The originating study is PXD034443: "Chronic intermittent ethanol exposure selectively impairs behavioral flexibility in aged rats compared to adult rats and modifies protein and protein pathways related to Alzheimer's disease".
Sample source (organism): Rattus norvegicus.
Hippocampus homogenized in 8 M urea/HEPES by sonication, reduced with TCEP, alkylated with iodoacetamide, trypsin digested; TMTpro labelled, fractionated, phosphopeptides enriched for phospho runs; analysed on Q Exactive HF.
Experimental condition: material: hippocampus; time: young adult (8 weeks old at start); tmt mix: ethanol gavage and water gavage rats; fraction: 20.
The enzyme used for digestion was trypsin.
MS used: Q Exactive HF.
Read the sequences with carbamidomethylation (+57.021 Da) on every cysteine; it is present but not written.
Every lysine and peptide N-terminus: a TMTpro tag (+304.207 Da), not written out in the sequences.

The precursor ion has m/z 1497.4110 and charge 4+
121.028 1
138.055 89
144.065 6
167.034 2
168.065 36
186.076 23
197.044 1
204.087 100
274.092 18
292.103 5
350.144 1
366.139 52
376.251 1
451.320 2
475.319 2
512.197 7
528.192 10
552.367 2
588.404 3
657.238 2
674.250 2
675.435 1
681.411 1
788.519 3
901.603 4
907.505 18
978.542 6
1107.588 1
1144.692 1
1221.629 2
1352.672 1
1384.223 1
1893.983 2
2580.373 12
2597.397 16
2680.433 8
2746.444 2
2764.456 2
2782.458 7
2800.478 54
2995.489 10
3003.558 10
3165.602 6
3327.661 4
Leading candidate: AVISLLNETMNEAPEETK plus an N-glycan near 3389 Da; its composition is open
Probability: 90%
Next best: none in contention
Precursor neutral mass: 5985.615 Da
Fragment assignments: 138.055 ox HexNAc fragment | 144.065 ox HexNAc fragment | 168.065 ox HexNAc-2H2O | 186.076 ox HexNAc-H2O | 204.087 ox HexNAc | 274.092 ox NeuAc-H2O | 292.103 ox NeuAc | 366.139 ox HexHexNAc | 376.251 b1 | 451.320 y1 | 475.319 b2 | 512.197 ox HexHexNAcFuc | 528.192 ox Hex2HexNAc | 552.367 y2 | 588.404 b3 | 657.238 ox HexHexNAcNeuAc | 675.435 b4 | 681.411 y3 | 788.519 b5 | 901.603 b6 | 907.505 y5 | 978.542 y6 | 1107.588 y7 | 1144.692 b8 | 1221.629 y8 | 1352.672 y9 | 2597.397 Y0 | 2800.478 Y1 | 3003.558 Y2 | 3165.602 Y3 | 3327.661 Y4